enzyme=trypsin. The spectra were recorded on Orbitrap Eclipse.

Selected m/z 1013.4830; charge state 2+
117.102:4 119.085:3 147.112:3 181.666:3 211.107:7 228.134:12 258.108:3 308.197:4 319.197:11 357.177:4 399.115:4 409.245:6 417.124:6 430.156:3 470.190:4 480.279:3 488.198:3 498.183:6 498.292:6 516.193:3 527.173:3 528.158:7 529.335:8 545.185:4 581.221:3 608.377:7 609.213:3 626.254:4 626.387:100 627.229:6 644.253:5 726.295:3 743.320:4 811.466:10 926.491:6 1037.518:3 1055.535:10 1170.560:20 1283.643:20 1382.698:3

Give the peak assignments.
147.112 (y1 +K), 319.197 (y3 +TA), 529.335 (y5 +PI), 626.387 (y6 +P), 811.466 (y8 +GQ), 926.491 (y9 +D), 1055.535 (y10 +E), 1170.560 (y11 +D), 1283.643 (y12 +L), 228.134 (b2 +VQ), 357.177 (b3 +E), 644.253 (b6 +GDD), 743.320 (b7 +V), 608.377 (y6-18), 1037.518 (y10-18), 211.107 (b2-17), 627.229 (b6-17), 726.295 (b7-17), 258.108 (internal QE), 308.197 (internal PPI), 409.245 (internal PPIT), 417.124 (internal EGDD), 430.156 (internal QEGD), 480.279 (internal PPITA)

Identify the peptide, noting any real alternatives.
VQEGDDVLDEDGQPPITAK - 99%

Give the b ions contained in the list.
b2, b3, b6 and b7.

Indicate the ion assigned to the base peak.
m/z 626.387 corresponds to y6, i.e. the last 6 residues (PPITAK), charge 1+.

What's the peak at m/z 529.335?
The peak at m/z 529.335 is the ion y5, which here means the last 5 residues (PITAK), charge 1+.

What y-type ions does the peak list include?
y1, y3, y5, y6, y8, y9, y10, y11 and y12.